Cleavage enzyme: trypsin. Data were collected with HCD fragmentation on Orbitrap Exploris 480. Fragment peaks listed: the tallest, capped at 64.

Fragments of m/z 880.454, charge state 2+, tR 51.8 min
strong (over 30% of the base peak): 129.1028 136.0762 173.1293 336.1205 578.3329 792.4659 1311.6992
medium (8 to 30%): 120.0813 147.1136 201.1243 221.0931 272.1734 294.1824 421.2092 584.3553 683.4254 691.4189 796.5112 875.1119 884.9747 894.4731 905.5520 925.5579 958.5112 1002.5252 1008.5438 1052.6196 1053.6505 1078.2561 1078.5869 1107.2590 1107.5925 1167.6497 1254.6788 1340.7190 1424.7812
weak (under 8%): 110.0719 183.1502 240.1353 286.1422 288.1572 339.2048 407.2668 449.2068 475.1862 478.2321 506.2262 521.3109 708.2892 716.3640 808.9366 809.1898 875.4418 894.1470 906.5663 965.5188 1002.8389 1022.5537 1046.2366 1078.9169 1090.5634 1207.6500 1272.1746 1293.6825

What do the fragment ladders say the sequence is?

Precursor m/z = 880.454, charge = 2+, neutral mass = 1758.893 Da.

y ions in order from the C-terminus, measured from water plus a proton (19.018):
y1 147.1136: +128.0958 = K
y2 294.1824: +147.0688 = F
y3 407.2668: +113.0844 = L/I
y4 521.3109: +114.0441 = N
y5 578.3329: +57.0220 = G
y6 691.4189: +113.0860 = L/I
y7 792.4659: +101.0470 = T
y8 905.5520: +113.0861 = L/I
y9 1052.6196: +147.0676 = F
y10 1167.6497: +115.0301 = D
y11 1254.6788: +87.0291 = S
y12 1311.6992: +57.0204 = G
y13 1424.7812: +113.0820 = L/I
Intact peptide (MH+) less the final y ion: 335.12 = a gap (residues unknown)

b series from the N-terminal end, starting value H+ (1.007):
b2 221.0931: +220.0858 = perhaps G + Y (order unknown)
b3 336.1205: +115.0274 = D
b4 449.2068: +113.0863 = L/I
b5 506.2262: +57.0194 = G
b7 708.2892: +202.0630 = perhaps A + M, or C + V, or D + S (order unknown)

These steps get as far as [220.0858]DLGSDFLTLGNLFK, leaving the gaps open. Leu and Ile weigh the same, so both are written L.

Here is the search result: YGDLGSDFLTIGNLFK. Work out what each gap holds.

- YG: calculated 220.085, observed 220.0858
Calculated mass 1758.883 Da; observed 1758.893 Da.

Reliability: almost certain
Fragment matches: 336.12 -> b3, 1311.70 -> y12, 578.33 -> y5, 792.47 -> y7, 136.08 -> immonium Y, 129.10 -> y1-H2O, 1254.68 -> y11, 905.55 -> y8, 1052.62 -> y9, 691.42 -> y6, 1167.65 -> y10, 421.21 -> a4, 120.08 -> immonium F, 294.18 -> y2, 221.09 -> b2, 147.11 -> y1, 1424.78 -> y13, 521.31 -> y4, 506.23 -> b5, 407.27 -> y3, 1293.68 -> y12-H2O, 708.29 -> b7, 449.21 -> b4, 478.23 -> a5, 286.14 -> int. GDL
Likely also present: SLSPLQTIHEGLEAKFGELESAEKELVAQLPR (4+), giving 201.12 -> b2, 272.17 -> y2, 288.16 -> b3, 584.36 -> y5, 683.43 -> y6, 796.51 -> y7, 1053.65 -> y9